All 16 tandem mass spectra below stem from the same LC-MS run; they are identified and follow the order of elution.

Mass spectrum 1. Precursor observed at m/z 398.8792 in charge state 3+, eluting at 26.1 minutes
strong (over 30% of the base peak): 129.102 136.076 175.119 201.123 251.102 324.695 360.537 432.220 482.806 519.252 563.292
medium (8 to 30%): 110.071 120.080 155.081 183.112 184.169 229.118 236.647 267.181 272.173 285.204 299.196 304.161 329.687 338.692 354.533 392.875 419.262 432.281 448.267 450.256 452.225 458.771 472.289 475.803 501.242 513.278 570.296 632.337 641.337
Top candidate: DYRKLSQER
Estimated confidence: secure
Identified fragments: 136.076 imm. Y, 175.119 y1, 183.112 int. LS-H2O, 201.123 int. LS, 251.102 a2, 285.204 int. RK, 304.161 y2, 329.687 b5-H2O²⁺, 338.692 b5²⁺, 360.537 y8³⁺, 392.875 p-H2O³⁺, 432.220 y3, 448.267 int. YRK, 450.256 y7-NH3²⁺, 458.771 y7²⁺, 501.242 y4-H2O, 519.252 y4, 563.292 b4, 632.337 y5

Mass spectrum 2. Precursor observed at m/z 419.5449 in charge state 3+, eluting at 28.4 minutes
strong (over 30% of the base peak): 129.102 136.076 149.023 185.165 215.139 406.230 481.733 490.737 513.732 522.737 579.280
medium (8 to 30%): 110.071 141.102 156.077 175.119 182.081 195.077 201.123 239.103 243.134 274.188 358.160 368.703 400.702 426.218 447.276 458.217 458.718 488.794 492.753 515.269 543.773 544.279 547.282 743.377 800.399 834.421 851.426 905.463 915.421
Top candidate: VLEDGTKM[Oxidation]KGY
Estimated confidence: secure
Identified fragments: 136.076 imm. Y, 182.081 y1, 185.165 a2, 239.103 y2, 358.160 int. LED, 368.703 y7-CH4SO²⁺, 400.702 y7²⁺, 426.218 y8-CH4SO²⁺, 458.217 y8²⁺, 458.718 y8²⁺ 13C, 490.737 y9-CH4SO²⁺, 513.732 y9-H2O²⁺, 522.737 y9²⁺, 547.282 y10-CH4SO²⁺, 579.280 y10²⁺, 743.377 y6, 800.399 y7, 851.426 y8-CH4SO, 915.421 y8

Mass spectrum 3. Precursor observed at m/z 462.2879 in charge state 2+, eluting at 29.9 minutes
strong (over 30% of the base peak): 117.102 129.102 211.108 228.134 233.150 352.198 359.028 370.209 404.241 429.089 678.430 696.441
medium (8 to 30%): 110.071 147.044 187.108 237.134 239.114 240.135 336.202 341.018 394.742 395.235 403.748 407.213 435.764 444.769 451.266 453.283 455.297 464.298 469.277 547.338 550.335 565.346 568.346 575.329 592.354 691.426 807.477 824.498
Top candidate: VQKVVHTI
Estimated confidence: secure
Identified fragments: 110.071 imm. H, 211.108 b2-NH3, 228.134 b2, 233.150 y2, 237.134 int. VH, 239.114 int. HT, 336.202 int. VVH, 352.198 y3-H2O, 370.209 y3, 403.748 y7-H2O²⁺, 404.241 y7-NH3²⁺, 451.266 y4-H2O, 453.283 p-H2O²⁺, 455.297 b4, 464.298 int. KVVH, 469.277 y4, 550.335 y5-H2O, 568.346 y5, 678.430 y6-H2O, 691.426 b6, 696.441 y6, 807.477 y7-NH3, 824.498 y7

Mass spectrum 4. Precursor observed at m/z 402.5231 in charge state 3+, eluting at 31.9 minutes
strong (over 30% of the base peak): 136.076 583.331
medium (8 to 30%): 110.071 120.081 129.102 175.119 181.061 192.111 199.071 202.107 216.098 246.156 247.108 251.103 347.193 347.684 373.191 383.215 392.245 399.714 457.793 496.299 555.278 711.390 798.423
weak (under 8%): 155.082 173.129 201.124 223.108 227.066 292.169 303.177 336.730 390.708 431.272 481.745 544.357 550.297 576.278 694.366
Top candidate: EDYSQSLHAR
Estimated confidence: secure
Identified fragments: 110.071 imm. H, 136.076 imm. Y, 173.129 int. SL-CO, 175.119 y1, 192.111 y3²⁺, 201.124 int. SL, 216.098 int. SQ, 223.108 int. YS-CO, 227.066 b2-H2O, 246.156 y2, 251.103 int. YS, 292.169 y5²⁺, 347.193 y6-H2O²⁺, 347.684 y6-NH3²⁺, 383.215 y3, 390.708 y7-H2O²⁺, 399.714 y7²⁺, 496.299 y4, 583.331 y5, 694.366 y6-NH3, 711.390 y6, 798.423 y7

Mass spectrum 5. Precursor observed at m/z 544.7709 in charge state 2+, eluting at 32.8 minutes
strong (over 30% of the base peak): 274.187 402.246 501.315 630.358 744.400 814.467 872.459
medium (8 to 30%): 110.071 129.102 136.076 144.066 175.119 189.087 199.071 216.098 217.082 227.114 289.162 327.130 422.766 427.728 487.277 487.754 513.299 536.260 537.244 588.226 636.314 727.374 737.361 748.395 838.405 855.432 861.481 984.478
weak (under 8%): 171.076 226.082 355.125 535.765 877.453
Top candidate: DTQNEVLNR
Estimated confidence: secure
Identified fragments: 175.119 y1, 189.087 a2, 199.071 b2-H2O, 217.082 b2, 289.162 y2, 327.130 b3-H2O, 402.246 y3, 427.728 y7-H2O²⁺, 501.315 y4, 535.765 p-H2O²⁺, 536.260 p-NH3²⁺, 588.226 b5, 630.358 y5, 727.374 y6-NH3, 744.400 y6, 855.432 y7-NH3, 872.459 y7

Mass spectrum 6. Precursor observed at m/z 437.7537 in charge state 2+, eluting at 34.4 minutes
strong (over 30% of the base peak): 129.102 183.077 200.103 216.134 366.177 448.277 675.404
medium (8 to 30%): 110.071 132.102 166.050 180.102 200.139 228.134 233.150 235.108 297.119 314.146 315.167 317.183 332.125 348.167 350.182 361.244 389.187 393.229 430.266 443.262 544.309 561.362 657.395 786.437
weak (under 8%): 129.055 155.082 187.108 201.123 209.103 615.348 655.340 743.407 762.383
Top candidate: AQNISKTI
Estimated confidence: secure
Identified fragments: 132.102 y1, 183.077 b2-NH3, 200.103 b2, 200.139 int. NI-CO, 201.123 int. IS, 216.134 int. SK, 228.134 int. NI, 233.150 y2, 297.119 b3-NH3, 314.146 b3, 315.167 int. NIS, 317.183 int. SKT, 361.244 y3, 393.229 y7-H2O²⁺, 430.266 y4-H2O, 443.262 int. NISK, 448.277 y4, 561.362 y5, 657.395 y6-H2O, 675.404 y6, 743.407 b7, 786.437 y7-NH3

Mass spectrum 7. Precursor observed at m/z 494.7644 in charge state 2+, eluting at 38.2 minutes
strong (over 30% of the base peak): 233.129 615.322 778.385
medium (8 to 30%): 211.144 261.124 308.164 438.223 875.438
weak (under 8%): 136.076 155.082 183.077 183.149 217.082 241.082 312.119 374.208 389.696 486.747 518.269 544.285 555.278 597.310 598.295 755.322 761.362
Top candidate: IPYPGRTNA
Estimated confidence: secure
Identified fragments: 136.076 imm. Y, 155.082 int. PG, 183.149 a2, 211.144 b2, 233.129 int. PY-CO, 261.124 int. PY, 308.164 y6²⁺, 374.208 b3, 389.696 y7²⁺, 438.223 y8²⁺, 518.269 y5, 597.310 y6-H2O, 598.295 y6-NH3, 615.322 y6, 761.362 y7-NH3, 778.385 y7, 875.438 y8

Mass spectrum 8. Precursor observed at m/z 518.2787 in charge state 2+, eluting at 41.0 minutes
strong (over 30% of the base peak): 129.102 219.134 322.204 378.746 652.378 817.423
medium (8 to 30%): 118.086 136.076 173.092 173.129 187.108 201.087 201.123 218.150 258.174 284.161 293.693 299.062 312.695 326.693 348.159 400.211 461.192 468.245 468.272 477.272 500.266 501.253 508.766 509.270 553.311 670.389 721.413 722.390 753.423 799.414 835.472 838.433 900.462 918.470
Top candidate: EAIRTVM[Oxidation]TV
Estimated confidence: secure
Identified fragments: 118.086 y1, 173.092 a2, 201.087 b2, 201.123 y2-H2O, 219.134 y2, 326.693 b6-H2O²⁺, 348.159 y3-H2O, 400.211 b7-H2O²⁺, 509.270 p-H2O²⁺, 553.311 b5-H2O, 652.378 b6-H2O, 670.389 b6, 722.390 y6, 753.423 b7-CH4SO, 799.414 b7-H2O, 817.423 b7, 835.472 y7, 900.462 b8-H2O, 918.470 b8

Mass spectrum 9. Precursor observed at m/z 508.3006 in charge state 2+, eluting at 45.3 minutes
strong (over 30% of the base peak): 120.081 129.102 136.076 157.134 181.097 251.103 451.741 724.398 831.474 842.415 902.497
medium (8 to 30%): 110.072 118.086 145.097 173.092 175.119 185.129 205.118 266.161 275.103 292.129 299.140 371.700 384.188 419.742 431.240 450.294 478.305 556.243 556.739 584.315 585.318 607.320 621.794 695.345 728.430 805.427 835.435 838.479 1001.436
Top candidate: IASTLVHKF
Estimated confidence: probable
Identified fragments: 110.072 imm. H, 120.081 imm. F, 157.134 a2, 185.129 b2, 431.240 y3, 831.474 y7, 902.497 y8

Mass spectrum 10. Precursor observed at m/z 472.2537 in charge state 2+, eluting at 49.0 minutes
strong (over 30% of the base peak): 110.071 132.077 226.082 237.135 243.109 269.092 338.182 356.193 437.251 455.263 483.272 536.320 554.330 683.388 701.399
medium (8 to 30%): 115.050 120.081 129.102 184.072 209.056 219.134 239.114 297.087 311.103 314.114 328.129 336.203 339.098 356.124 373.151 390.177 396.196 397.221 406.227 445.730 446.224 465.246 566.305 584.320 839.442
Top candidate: NQFVVHTV
Estimated confidence: secure
Identified fragments: 110.071 imm. H, 120.081 imm. F, 219.134 y2, 226.082 b2-NH3, 237.135 int. VH, 239.114 int. HT, 243.109 b2, 336.203 int. VVH, 338.182 y3-H2O, 356.193 y3, 373.151 b3-NH3, 390.177 b3, 406.227 y7-H2O²⁺, 437.251 y4-H2O, 455.263 y4, 483.272 int. FVVH, 536.320 y5-H2O, 554.330 y5, 683.388 y6-H2O, 701.399 y6

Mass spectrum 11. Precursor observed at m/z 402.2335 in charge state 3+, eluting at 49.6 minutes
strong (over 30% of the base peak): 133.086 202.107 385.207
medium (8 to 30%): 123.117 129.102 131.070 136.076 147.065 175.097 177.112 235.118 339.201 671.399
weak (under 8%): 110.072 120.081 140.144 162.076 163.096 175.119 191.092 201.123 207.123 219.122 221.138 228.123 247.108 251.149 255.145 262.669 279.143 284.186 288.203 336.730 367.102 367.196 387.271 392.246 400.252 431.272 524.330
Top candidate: EYLKFHVIR
Estimated confidence: probable
Identified fragments: 110.072 imm. H, 120.081 imm. F, 136.076 imm. Y, 175.119 y1, 262.669 y4²⁺, 288.203 y2, 387.271 y3, 400.252 y6²⁺, 524.330 y4, 671.399 y5

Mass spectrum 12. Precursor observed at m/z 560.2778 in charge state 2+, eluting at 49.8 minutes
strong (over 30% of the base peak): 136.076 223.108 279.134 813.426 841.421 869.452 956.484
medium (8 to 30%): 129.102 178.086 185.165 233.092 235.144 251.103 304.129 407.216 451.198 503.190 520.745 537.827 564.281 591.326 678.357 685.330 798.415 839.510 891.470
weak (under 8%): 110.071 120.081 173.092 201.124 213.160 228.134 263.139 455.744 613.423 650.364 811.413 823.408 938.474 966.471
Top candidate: YSAIRSYPY
Estimated confidence: secure
Identified fragments: 136.076 imm. Y, 223.108 a2, 233.092 b2-H2O, 251.103 b2, 279.134 y2, 304.129 b3-H2O, 591.326 b5, 650.364 a6, 678.357 b6, 685.330 y5, 798.415 y6, 813.426 a7, 823.408 b7-H2O, 841.421 b7, 869.452 y7, 938.474 b8, 956.484 y8

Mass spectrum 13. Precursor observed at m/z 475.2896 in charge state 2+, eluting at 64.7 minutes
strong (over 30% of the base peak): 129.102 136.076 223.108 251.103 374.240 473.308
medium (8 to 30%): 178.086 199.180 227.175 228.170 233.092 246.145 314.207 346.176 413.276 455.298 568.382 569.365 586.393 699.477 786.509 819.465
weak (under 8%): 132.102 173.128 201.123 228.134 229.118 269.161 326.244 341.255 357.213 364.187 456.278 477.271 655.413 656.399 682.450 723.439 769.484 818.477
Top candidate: YSLLVKNI
Estimated confidence: secure
Identified fragments: 132.102 y1, 136.076 imm. Y, 173.128 int. SL-CO, 199.180 int. LL-CO, 201.123 int. SL, 223.108 a2, 227.175 int. LL, 228.134 y2-H2O, 228.170 int. VK, 229.118 y2-NH3, 233.092 b2-H2O, 246.145 y2, 251.103 b2, 314.207 int. SLL, 326.244 int. LLV, 341.255 int. LVK, 346.176 b3-H2O, 357.213 y3-NH3, 364.187 b3, 374.240 y3, 413.276 int. SLLV, 455.298 y4-H2O, 456.278 y4-NH3, 473.308 y4, 477.271 b4, 569.365 y5-NH3, 586.393 y5, 682.450 y6-NH3, 699.477 y6, 769.484 y7-NH3, 786.509 y7, 818.477 b7

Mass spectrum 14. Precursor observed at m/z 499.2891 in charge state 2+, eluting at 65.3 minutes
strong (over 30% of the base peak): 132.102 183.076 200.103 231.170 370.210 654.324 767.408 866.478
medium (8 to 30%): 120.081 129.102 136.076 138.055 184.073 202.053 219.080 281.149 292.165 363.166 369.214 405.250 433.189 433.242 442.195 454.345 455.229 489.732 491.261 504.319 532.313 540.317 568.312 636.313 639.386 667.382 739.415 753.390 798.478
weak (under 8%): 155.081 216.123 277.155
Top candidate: AQYKYIVI
Estimated confidence: secure
Identified fragments: 132.102 y1, 136.076 imm. Y, 183.076 b2-NH3, 200.103 b2, 231.170 y2, 277.155 int. YI, 292.165 int. YK, 363.166 b3, 405.250 int. KYI, 455.229 int. YKY, 491.261 b4, 504.319 int. KYIV, 568.312 int. YKYI, 636.313 b5-H2O, 654.324 b5, 739.415 a6, 767.408 b6, 798.478 y6, 866.478 b7

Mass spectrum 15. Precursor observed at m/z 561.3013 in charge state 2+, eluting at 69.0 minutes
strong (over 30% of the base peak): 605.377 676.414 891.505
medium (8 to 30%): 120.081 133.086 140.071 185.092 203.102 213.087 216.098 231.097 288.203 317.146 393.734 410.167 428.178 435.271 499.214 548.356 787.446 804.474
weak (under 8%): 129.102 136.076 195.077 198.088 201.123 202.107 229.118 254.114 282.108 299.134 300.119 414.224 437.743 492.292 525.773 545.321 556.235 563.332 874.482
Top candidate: ETSQAGLFRL
Estimated confidence: secure
Identified fragments: 120.081 imm. F, 198.088 int. SQ-H2O, 203.102 a2, 213.087 b2-H2O, 216.098 int. SQ, 231.097 b2, 288.203 y2, 299.134 int. TSQ-H2O, 300.119 b3-H2O, 317.146 int. TSQ, 428.178 b4-H2O, 435.271 y3, 437.743 y8-NH3²⁺, 499.214 b5-H2O, 548.356 y4, 556.235 b6-H2O, 605.377 y5, 676.414 y6, 787.446 y7-NH3, 804.474 y7, 874.482 y8-NH3, 891.505 y8

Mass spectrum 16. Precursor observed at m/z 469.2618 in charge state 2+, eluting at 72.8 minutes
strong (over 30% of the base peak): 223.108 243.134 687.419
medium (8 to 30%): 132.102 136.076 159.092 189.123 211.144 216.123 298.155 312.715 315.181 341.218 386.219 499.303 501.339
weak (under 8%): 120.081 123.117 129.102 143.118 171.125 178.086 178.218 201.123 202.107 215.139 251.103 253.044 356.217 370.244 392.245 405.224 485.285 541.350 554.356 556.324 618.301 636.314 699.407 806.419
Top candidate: SYWKALGI
Estimated confidence: secure
Identified fragments: 132.102 y1, 136.076 imm. Y, 159.092 imm. W, 189.123 y2, 223.108 a2, 251.103 b2, 315.181 int. WK, 370.244 int. KALG, 386.219 int. WKA, 499.303 int. WKAL, 501.339 y5, 618.301 b5-H2O, 636.314 b5, 687.419 y6, 806.419 b7

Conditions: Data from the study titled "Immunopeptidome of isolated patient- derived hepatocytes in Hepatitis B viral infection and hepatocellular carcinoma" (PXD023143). Sample from Homo sapiens. The sample: extract: HLA-I bound peptides (immunoprecipitation). No digest: the peptides were measured without adding a protease. Spectra were acquired by HCD fragmentation; the instrument was Orbitrap Fusion Lumos.